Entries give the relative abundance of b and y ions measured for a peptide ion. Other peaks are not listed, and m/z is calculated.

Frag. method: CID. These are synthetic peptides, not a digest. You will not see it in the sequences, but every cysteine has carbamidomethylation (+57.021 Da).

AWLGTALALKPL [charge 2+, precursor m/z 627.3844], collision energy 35
```text
1) 229.155  480 = y2
2) 258.124  30 = b2
3) 357.250  120 = y3
4) 371.208  10 = b3
5) 413.773  10 = y8++
6) 442.284  30 = y9++
7) 470.334  90 = y4
8) 498.826  20 = y10++
9) 513.311  130 = b10++
10) 529.277  10 = b5
11) 541.371  50 = y5
12) 561.837  300 = b11++
13) 591.866  40 = y11++
14) 600.314  50 = b6
15) 654.455  40 = y6
16) 713.398  30 = b7
17) 725.492  10 = y7
18) 784.435  60 = b8
19) 826.540  10 = y8
20) 883.561  30 = y9
21) 897.519  280 = b9
22) 996.645  30 = y10
23) 1025.614  999 = b10
24) 1122.667  10 = b11
```

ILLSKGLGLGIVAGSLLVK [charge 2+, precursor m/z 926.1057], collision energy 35
```text
1) 340.259  10 = b3
2) 359.265  20 = y3
3) 427.292  60 = b4
4) 472.349  30 = y4
5) 478.811  20 = y10++
6) 533.355  20 = b11++
7) 535.353  10 = y11++
8) 555.386  70 = b5
9) 559.381  30 = y5
10) 612.408  90 = b6
11) 616.403  230 = y6
12) 620.405  40 = y13++
13) 648.916  40 = y14++
14) 687.440  220 = y7
15) 690.435  70 = b15++
16) 712.964  170 = y15++
17) 725.492  300 = b7
18) 746.977  170 = b16++
19) 756.480  250 = y16++
20) 782.513  120 = b8
21) 786.508  320 = y8
22) 803.519  150 = b17++
23) 813.022  440 = y17++
24) 853.053  110 = b18++
25) 869.564  170 = y18++
26) 895.598  470 = b9
27) 899.592  190 = y9
28) 952.619  90 = b10
29) 956.614  599 = y10
30) 1065.703  210 = b11
31) 1069.698  250 = y11
32) 1126.719  759 = y12
33) 1164.771  200 = b12
34) 1235.809  130 = b13
35) 1239.803  200 = y13
36) 1292.830  40 = b14
37) 1296.825  999 = y14
38) 1379.862  40 = b15
39) 1424.920  70 = y15
40) 1492.946  80 = b16
41) 1511.952  110 = y16
42) 1606.030  70 = b17
43) 1625.036  20 = y17
44) 1705.099  60 = b18
```

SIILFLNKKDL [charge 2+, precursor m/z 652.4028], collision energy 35
```text
1) 201.123  150 = b2
2) 247.129  50 = y2
3) 314.207  310 = b3
4) 375.224  110 = y3
5) 427.292  120 = b4
6) 439.261  60 = y7++
7) 495.803  250 = y8++
8) 503.319  100 = y4
9) 529.342  70 = b9++
10) 552.345  629 = y9++
11) 574.360  80 = b5
12) 586.856  999 = b10++
13) 608.887  20 = y10++
14) 617.362  220 = y5
15) 687.444  40 = b6
16) 730.446  300 = y6
17) 801.487  30 = b7
18) 877.514  509 = y7
19) 929.582  50 = b8
20) 990.598  300 = y8
21) 1057.677  110 = b9
22) 1103.682  90 = y9
```

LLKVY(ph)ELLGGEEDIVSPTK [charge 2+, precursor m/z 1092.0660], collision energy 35
```text
1) 345.213  40 = y3
2) 355.270  10 = b3
3) 432.245  180 = y4
4) 454.339  40 = b4
5) 509.259  20 = y9++
6) 531.314  90 = y5
7) 583.815  30 = b10++
8) 644.398  110 = y6
9) 679.364  40 = y13++
10) 697.368  80 = b5
11) 712.857  60 = b12++
12) 743.885  20 = y14++
13) 759.425  50 = y7
14) 770.371  20 = b13++
15) 826.411  160 = b6
16) 826.913  50 = b14++
17) 865.400  40 = y15++
18) 876.447  60 = b15++
19) 888.467  130 = y8
20) 914.934  10 = y16++
21) 919.963  40 = b16++
22) 939.495  200 = b7
23) 968.489  20 = b17++
24) 978.982  410 = y17++
25) 1017.510  160 = y9
26) 1019.013  200 = b18++
27) 1035.524  140 = y18++
28) 1052.579  619 = b8
29) 1074.531  420 = y10
30) 1109.601  80 = b9
31) 1131.553  999 = y11
32) 1166.622  70 = b10
33) 1244.637  300 = y12
34) 1295.665  170 = b11
35) 1357.721  80 = y13
36) 1424.707  60 = b12
37) 1486.764  80 = y14
38) 1539.734  100 = b13
39) 1652.818  130 = b14
40) 1729.793  130 = y15
41) 1751.887  360 = b15
42) 1828.862  140 = y16
43) 1838.919  60 = b16
```

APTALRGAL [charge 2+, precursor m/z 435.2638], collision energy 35
```text
1) 132.102  40 = y1
2) 169.097  120 = b2
3) 203.139  50 = y2
4) 260.160  20 = y3
5) 270.145  90 = b3
6) 300.695  40 = y6++
7) 341.182  70 = b4
8) 351.219  210 = y7++
9) 369.716  320 = b8++
10) 399.745  999 = y8++
11) 416.262  100 = y4
12) 454.266  30 = b5
13) 529.346  330 = y5
14) 600.383  260 = y6
15) 610.367  80 = b6
16) 667.389  20 = b7
17) 701.430  480 = y7
18) 738.426  130 = b8
19) 798.483  20 = y8
```

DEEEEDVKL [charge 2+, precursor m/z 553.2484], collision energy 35
```text
1) 245.077  210 = b2
2) 260.197  470 = y2
3) 359.265  120 = y3
4) 366.692  20 = y6++
5) 374.119  120 = b3
6) 431.214  50 = y7++
7) 474.292  290 = y4
8) 487.701  599 = b8++
9) 495.735  90 = y8++
10) 503.162  160 = b4
11) 603.335  170 = y5
12) 632.205  100 = b5
13) 732.377  290 = y6
14) 747.232  160 = b6
15) 846.300  999 = b7
16) 861.420  589 = y7
17) 974.395  230 = b8
```

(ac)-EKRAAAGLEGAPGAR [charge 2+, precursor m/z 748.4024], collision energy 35
```text
1) 400.230  30 = y4
2) 456.257  20 = b3
3) 528.289  120 = y6
4) 598.828  30 = y13++
5) 657.331  10 = y7
6) 662.876  999 = y14++
7) 669.368  10 = b6
8) 726.389  10 = b7
9) 770.416  10 = y8
10) 827.437  40 = y9
11) 898.474  40 = y10
12) 968.516  90 = b9
13) 969.511  60 = y11
14) 1040.548  90 = y12
15) 1096.575  60 = b11
16) 1321.686  10 = b14
```